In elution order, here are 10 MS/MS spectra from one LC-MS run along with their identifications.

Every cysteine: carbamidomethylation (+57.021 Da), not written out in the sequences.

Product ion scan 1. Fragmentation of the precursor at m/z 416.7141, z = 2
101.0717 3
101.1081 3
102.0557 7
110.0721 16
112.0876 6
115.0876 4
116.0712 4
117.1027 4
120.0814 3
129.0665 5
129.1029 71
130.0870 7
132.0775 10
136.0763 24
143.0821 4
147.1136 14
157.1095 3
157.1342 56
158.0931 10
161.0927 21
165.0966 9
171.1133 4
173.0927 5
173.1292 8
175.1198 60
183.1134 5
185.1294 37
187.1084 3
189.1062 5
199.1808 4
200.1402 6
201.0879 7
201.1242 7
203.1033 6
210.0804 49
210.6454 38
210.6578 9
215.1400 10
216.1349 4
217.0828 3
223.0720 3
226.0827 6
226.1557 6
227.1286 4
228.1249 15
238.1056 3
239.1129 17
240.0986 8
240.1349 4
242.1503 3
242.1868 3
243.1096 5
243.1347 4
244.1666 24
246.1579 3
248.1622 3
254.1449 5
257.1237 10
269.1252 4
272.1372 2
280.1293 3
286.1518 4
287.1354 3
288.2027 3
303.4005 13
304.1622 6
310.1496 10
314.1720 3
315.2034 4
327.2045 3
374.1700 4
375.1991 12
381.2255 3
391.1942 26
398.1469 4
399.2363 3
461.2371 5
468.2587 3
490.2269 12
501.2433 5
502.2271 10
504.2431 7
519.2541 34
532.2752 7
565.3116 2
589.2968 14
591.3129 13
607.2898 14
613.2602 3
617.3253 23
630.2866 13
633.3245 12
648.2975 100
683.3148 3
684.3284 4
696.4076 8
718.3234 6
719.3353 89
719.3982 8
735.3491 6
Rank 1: LAEQSER
Reliability: 0.99
Formula: C33H57N11O14
Bond coverage: 6 of 6
Peak labels: 175.12 [y1], 304.16 [y2], 391.19 [y3], 519.25 [y4], 648.30 [y5], 719.34 [y6], 185.13 [b2], 314.17 [b3], 157.11 [y1-H2O], 158.09 [y1-NH3], 286.15 [y2-H2O], 287.14 [y2-NH3], 374.17 [y3-NH3], 501.24 [y4-H2O], 502.23 [y4-NH3], 630.29 [y5-H2O], 157.13 [a2], 101.07 [imm Q], 102.06 [imm E], 112.09 [imm R-NH3]

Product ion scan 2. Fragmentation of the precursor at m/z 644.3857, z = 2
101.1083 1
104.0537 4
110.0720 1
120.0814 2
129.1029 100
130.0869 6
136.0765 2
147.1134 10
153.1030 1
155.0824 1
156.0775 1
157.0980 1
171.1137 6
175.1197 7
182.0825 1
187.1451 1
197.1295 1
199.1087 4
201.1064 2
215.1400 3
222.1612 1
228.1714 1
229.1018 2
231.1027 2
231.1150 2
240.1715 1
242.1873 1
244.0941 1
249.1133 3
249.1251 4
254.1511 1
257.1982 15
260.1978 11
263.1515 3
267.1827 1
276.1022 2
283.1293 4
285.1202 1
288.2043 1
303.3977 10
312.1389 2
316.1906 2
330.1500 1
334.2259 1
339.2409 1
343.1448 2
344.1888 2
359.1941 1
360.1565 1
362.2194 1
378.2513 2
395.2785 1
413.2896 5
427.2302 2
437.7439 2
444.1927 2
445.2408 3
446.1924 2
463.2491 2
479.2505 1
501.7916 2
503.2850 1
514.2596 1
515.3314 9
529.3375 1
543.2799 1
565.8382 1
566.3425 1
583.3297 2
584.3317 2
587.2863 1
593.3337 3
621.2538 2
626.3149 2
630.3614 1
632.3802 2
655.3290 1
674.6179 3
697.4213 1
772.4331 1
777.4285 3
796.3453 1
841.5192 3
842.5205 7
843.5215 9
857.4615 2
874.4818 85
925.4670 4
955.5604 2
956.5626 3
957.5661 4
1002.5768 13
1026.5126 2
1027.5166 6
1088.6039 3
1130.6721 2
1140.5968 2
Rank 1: GVKKPFDQVIR at M+1
Reliability: 0.99
Formula: C59H99N17O15
Bond coverage: 8 of 10
Peak labels: 175.12 [y1], 288.20 [y2], 515.33 [y4], 630.36 [y5], 777.43 [y6], 874.48 [y7], 437.74 [y7^2], 1002.58 [y8], 501.79 [y8^2], 1130.67 [y9], 565.84 [y9^2], 157.10 [b2], 413.29 [b4], 772.43 [b7], 857.46 [y7-NH3], 267.18 [b3-H2O], 395.28 [b4-H2O], 129.10 [a2], 257.20 [a3], 228.17 [VK internal], 244.09 [DQ internal], 360.16 [PFD internal], 587.29 [PFDQV internal], 101.11 [imm K], 120.08 [imm F], 566.34 [y9^2 M+1]

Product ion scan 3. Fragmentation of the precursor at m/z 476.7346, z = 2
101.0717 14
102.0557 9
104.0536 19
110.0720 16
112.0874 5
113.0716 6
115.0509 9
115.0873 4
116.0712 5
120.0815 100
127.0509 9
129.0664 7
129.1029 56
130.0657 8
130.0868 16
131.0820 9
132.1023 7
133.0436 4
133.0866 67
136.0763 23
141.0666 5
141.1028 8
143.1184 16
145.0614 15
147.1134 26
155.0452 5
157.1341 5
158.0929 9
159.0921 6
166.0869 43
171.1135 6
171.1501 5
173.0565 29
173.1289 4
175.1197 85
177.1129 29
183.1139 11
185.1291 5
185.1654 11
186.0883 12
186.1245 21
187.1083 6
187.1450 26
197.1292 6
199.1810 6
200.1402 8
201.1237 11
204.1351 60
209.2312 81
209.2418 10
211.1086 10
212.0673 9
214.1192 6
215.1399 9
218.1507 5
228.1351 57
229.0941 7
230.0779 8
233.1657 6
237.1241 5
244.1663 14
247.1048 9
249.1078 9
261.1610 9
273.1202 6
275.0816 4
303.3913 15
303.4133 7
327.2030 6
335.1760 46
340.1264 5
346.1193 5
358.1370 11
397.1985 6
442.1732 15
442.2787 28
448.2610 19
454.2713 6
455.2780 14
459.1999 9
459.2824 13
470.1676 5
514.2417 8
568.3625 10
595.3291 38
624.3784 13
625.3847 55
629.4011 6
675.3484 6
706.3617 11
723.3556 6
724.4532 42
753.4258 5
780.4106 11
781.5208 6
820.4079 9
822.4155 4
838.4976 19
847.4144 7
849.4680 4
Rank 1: N[+0.9840]GGQFLMGK
Reliability: 0.98
Formula: C41H65N11O13S
Bond coverage: 7 of 8
Peak labels: 147.11 [y1], 204.14 [y2], 335.18 [y3], 448.26 [y4], 595.33 [y5], 780.41 [y7], 173.06 [b2], 230.08 [b3], 358.14 [b4], 129.10 [y1-H2O], 130.09 [y1-NH3], 186.12 [y2-H2O], 187.11 [y2-NH3], 706.36 [y6-NH3], 820.41 [y8-NH3], 155.05 [b2-H2O], 212.07 [b3-H2O], 340.13 [b4-H2O], 145.06 [a2], 101.07 [imm Q], 104.05 [imm M], 120.08 [imm F]

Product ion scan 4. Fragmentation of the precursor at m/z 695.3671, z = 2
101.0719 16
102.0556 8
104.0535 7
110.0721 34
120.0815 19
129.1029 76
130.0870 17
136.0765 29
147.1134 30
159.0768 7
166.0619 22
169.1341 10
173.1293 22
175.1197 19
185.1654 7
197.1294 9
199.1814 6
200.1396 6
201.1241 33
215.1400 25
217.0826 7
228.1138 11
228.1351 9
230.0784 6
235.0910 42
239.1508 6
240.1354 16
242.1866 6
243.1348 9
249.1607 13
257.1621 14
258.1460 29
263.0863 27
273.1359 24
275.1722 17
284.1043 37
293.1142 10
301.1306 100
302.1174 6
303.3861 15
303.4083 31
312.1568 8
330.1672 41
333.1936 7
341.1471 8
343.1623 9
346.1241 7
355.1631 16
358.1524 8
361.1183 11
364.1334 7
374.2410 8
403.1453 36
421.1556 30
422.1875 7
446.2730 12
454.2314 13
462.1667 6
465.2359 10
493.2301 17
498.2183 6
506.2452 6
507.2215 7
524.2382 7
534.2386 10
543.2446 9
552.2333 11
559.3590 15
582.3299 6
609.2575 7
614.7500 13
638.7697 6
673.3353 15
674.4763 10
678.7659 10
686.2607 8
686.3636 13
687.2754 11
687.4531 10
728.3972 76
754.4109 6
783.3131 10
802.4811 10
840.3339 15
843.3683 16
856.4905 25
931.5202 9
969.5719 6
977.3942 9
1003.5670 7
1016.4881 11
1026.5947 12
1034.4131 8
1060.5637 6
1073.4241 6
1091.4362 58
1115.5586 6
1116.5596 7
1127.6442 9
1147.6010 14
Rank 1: ELSEEDKLTVAR
Reliability: 0.90
Formula: C58H100N16O23
Bond coverage: 8 of 11
Peak labels: 175.12 [y1], 446.27 [y4], 559.36 [y5], 687.45 [y6], 802.48 [y7], 931.52 [y8], 1060.56 [y9], 1147.60 [y10], 243.13 [b2], 330.17 [b3], 312.16 [b3-H2O], 102.06 [a1], 215.14 [a2], 686.36 [precursor-H2O^2]

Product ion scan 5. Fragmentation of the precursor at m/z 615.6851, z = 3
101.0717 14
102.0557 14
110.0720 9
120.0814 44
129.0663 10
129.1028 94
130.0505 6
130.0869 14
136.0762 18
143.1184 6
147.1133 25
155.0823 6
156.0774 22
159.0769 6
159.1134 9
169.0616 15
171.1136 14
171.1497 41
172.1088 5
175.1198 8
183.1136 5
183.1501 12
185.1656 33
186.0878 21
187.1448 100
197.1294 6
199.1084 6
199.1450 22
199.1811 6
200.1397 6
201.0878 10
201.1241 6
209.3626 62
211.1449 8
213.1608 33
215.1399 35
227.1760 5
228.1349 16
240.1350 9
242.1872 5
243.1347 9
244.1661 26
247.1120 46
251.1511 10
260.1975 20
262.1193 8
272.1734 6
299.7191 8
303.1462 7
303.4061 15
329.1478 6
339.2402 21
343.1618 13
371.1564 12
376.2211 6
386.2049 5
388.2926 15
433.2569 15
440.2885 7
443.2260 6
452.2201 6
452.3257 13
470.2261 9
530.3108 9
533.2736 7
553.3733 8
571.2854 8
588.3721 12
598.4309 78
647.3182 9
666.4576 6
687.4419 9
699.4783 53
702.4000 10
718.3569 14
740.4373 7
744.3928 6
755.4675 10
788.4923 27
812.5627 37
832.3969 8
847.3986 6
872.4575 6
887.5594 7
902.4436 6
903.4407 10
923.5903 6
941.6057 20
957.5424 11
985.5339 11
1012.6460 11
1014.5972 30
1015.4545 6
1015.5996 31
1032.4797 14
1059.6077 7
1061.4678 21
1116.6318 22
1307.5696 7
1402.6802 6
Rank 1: GQKEGAFNAEITPIKLK at M+1
Reliability: 0.99
Formula: C83H138N22O25
Bond coverage: 12 of 16
Peak labels: 147.11 [y1], 260.20 [y2], 388.29 [y3], 598.43 [y5], 299.72 [y5^2], 699.48 [y6], 812.56 [y7], 941.61 [y8], 1012.65 [y9], 186.09 [b2], 443.23 [b4], 571.29 [b6], 718.36 [b7], 832.40 [b8], 903.44 [b9], 452.22 [b9^2], 1032.48 [b10], 129.10 [y1-H2O], 130.09 [y1-NH3], 242.19 [y2-H2O], 923.59 [y8-H2O], 169.06 [b2-NH3], 1015.45 [b10-NH3], 339.24 [PIK internal], 386.20 [QKE internal], 440.29 [TPIK internal], 452.33 [PIKL internal], 101.07 [imm Q], 102.06 [imm E], 120.08 [imm F]

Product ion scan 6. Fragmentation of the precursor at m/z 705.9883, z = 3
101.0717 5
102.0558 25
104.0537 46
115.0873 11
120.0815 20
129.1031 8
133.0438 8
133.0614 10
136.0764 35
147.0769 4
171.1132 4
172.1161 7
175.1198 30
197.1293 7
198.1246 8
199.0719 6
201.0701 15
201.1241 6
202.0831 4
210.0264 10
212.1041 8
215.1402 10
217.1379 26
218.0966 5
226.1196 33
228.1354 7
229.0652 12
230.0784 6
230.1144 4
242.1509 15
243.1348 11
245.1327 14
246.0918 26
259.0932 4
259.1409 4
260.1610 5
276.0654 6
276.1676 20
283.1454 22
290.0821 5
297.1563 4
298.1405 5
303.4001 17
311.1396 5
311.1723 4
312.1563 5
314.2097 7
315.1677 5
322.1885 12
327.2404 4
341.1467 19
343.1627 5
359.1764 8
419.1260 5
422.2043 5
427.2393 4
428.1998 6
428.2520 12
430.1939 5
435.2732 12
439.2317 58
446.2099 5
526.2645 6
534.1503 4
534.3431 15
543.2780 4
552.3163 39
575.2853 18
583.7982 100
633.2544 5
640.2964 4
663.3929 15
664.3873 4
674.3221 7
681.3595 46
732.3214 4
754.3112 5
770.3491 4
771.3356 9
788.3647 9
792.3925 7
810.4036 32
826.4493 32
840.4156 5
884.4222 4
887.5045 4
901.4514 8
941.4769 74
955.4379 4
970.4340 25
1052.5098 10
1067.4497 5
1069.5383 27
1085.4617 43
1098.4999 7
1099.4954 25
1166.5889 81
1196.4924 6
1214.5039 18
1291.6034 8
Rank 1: MLNSLDNLEDCEEIYTR at M+1
Reliability: 0.99
Formula: C87H139N23O34S2
Bond coverage: 14 of 16
Peak labels: 175.12 [y1], 276.17 [y2], 439.23 [y3], 552.32 [y4], 681.36 [y5], 810.40 [y6], 970.43 [y7], 1085.46 [y8], 1214.50 [y9], 245.13 [b2], 359.18 [b3], 446.21 [b4], 674.32 [b6], 788.36 [b7], 901.45 [b8], 259.14 [y2-NH3], 422.20 [y3-NH3], 792.39 [y6-H2O], 1067.45 [y8-H2O], 1196.49 [y9-H2O], 428.20 [b4-H2O], 770.35 [b7-H2O], 771.34 [b7-NH3], 884.42 [b8-NH3], 217.14 [a2], 297.16 [LNS-H2O internal], 315.17 [LNS internal], 343.16 [LDN internal], 419.13 [CEE internal], 428.25 [LNSL internal], 430.19 [NSLD internal], 534.15 [EDCE internal], 102.06 [imm E], 104.05 [imm M], 133.04 [imm C(cam)], 136.08 [imm Y]

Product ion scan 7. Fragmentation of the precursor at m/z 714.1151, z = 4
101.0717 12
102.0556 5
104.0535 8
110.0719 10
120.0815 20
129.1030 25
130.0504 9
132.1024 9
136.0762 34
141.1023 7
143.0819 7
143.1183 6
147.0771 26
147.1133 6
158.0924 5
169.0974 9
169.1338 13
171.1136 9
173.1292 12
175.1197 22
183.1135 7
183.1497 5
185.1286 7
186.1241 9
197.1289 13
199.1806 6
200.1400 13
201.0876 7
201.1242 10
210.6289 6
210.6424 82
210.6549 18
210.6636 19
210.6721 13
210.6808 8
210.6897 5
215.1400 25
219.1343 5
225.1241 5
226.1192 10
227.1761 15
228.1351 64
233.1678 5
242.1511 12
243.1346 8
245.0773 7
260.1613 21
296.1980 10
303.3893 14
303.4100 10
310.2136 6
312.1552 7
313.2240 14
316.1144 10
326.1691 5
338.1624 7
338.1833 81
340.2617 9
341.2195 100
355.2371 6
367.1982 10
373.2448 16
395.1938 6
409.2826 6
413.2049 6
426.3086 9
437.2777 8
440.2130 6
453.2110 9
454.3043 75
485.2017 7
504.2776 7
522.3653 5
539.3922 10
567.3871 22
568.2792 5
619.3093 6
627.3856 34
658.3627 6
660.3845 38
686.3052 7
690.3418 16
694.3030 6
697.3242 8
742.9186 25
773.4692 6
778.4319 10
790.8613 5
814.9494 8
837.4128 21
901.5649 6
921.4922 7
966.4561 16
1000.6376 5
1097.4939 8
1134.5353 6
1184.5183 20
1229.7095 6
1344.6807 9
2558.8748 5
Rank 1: GAPVENEAAAEDAAAPASGGDVKIPQLFR at M+2
Reliability: 0.90
Formula: C123H195N35O43
Bond coverage: 11 of 28
Peak labels: 175.12 [y1], 660.38 [y5], 773.47 [y6], 901.56 [y7], 1000.64 [y8], 1229.71 [y11], 742.92 [y14^2], 778.43 [y15^2], 226.12 [b3], 568.28 [b6], 697.32 [b7], 158.09 [y1-NH3], 101.07 [a2], 102.06 [imm E], 120.08 [imm F]

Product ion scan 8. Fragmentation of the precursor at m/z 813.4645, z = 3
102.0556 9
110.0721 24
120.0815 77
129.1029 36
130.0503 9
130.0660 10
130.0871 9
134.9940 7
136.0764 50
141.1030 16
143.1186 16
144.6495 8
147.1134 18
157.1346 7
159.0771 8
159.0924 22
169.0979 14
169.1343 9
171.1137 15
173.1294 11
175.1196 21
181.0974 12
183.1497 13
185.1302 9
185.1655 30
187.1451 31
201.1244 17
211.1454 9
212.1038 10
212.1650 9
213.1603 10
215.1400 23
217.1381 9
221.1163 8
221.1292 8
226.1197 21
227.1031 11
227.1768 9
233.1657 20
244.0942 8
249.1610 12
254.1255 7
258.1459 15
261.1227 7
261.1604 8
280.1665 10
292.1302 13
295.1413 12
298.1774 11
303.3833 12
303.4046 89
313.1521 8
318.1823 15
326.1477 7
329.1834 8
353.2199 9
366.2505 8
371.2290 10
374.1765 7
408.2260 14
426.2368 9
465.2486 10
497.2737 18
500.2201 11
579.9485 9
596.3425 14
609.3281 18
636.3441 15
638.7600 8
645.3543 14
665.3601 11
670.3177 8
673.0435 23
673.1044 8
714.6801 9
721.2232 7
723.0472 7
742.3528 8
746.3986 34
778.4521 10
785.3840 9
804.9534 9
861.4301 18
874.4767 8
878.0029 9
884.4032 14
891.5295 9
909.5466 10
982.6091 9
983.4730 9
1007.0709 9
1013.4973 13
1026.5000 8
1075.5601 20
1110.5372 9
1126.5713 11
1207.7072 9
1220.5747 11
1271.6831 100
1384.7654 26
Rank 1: SGLPAGSLAVSILPVTLDTPMNRK at M+1
Reliability: 0.90
Formula: C107H185N29O33S
Bond coverage: 10 of 23
Peak labels: 147.11 [y1], 645.35 [y5], 746.40 [y6], 861.43 [y7], 1075.56 [y9], 1271.68 [y11], 636.34 [y11^2], 1384.77 [y12], 878.00 [y16^2], 258.15 [b3], 426.24 [b5], 129.10 [y1-H2O], 130.09 [y1-NH3], 408.23 [b5-H2O], 465.25 [b6-H2O], 665.36 [b8-H2O], 226.12 [PAG internal], 280.17 [PVT-H2O internal], 298.18 [PVT internal], 313.15 [PAGS internal], 329.18 [AGSL internal], 371.23 [SLAV internal], 497.27 [PAGSLA internal]

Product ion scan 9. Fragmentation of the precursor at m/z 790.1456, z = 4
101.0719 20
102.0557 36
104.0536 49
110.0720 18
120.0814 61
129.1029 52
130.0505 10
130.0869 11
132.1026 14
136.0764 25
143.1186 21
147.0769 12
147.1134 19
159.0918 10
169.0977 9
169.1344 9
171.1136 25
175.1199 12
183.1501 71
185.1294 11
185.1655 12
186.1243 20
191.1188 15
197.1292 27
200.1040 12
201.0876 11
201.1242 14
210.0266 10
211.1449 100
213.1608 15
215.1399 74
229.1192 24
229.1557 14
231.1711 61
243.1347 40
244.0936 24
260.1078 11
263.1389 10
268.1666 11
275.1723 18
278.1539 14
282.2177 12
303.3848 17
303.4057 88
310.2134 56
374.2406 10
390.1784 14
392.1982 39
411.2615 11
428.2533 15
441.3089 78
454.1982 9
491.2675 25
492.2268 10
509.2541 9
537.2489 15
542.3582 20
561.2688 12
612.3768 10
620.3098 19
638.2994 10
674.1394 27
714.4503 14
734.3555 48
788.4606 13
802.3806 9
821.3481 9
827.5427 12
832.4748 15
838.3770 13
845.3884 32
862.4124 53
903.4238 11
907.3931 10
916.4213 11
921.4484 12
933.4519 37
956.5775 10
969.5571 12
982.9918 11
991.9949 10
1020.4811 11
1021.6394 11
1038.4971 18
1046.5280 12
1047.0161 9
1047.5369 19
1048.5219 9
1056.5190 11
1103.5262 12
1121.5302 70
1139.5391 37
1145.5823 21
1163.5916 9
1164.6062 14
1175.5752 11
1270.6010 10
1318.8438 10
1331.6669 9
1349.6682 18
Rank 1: EIIDLEAHLEKTESEMIELAQNEVNMK at M+1
Reliability: 0.90
Formula: C134H222N34O49S2
Bond coverage: 12 of 26
Peak labels: 147.11 [y1], 278.15 [y2], 392.20 [y3], 491.27 [y4], 620.31 [y5], 734.36 [y6], 862.41 [y7], 933.45 [y8], 1046.53 [y9], 1175.58 [y10], 243.13 [b2], 1163.59 [b10], 129.10 [y1-H2O], 130.09 [y1-NH3], 845.39 [y7-NH3], 916.42 [y8-NH3], 1145.58 [b10-H2O], 982.99 [b17-NH3^2], 1047.02 [b18-H2O^2], 102.06 [a1], 215.14 [a2], 101.07 [imm Q], 104.05 [imm M], 110.07 [imm H], 1047.54 [y9 M+1]

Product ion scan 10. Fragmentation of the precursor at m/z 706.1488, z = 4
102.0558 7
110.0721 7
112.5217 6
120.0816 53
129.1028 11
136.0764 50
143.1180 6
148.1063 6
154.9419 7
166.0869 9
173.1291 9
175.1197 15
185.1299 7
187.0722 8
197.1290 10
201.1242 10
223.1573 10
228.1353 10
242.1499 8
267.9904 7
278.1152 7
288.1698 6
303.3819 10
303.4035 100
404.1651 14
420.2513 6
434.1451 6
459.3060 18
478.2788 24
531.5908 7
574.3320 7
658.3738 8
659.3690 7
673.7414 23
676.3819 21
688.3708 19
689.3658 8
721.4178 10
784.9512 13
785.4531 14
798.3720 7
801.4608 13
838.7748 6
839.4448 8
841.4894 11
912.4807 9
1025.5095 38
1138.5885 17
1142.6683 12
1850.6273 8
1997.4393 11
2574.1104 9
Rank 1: HINLPTYGEIIQNAINKVLNDGKVR at M+2
Reliability: 0.99
Formula: C125H207N37O37
Bond coverage: 13 of 24
Peak labels: 175.12 [y1], 459.31 [y4], 574.33 [y5], 688.37 [y6], 801.46 [y7], 1142.67 [y10], 784.95 [y14^2], 841.49 [y15^2], 478.28 [b4], 288.17 [b5^2], 676.38 [b6], 839.44 [b7], 1025.51 [b9], 1138.59 [b10], 658.37 [b6-H2O], 223.16 [a2], 185.13 [AI internal], 187.07 [GE internal], 228.14 [IN internal], 242.15 [IQ internal], 102.06 [imm E], 110.07 [imm H], 136.08 [imm Y], 785.45 [y14^2 M+1]

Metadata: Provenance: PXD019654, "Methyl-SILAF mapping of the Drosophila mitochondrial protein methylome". Derived from Drosophila melanogaster. The protease here was trypsin. Peptides were fragmented with HCD.